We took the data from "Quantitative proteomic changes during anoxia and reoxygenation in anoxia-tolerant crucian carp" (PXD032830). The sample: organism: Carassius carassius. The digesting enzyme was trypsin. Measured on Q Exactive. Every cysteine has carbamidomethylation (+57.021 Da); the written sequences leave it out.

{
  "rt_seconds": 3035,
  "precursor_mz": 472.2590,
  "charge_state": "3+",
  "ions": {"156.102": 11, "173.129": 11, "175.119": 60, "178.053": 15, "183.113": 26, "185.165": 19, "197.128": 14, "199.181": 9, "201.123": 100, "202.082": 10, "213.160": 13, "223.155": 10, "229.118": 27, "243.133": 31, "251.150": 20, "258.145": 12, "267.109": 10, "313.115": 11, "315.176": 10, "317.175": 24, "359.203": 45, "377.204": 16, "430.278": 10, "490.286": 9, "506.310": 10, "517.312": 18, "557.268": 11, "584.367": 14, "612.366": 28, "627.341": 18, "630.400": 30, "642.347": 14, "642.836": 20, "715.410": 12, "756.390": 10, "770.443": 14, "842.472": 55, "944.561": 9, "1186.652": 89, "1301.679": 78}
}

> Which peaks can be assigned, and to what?
175.12,y1 +R
430.28,y4 +AAL
517.31,y5 +S
630.40,y6 +L
842.47,y8 +PD
1186.65,y11 +TSR
1301.68,y12 +D
229.12,b2 +LD
642.84,y12-NH3++
201.12,a2

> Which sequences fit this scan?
{"LDTSRPDLSAALR": "99%"}

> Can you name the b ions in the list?
b2.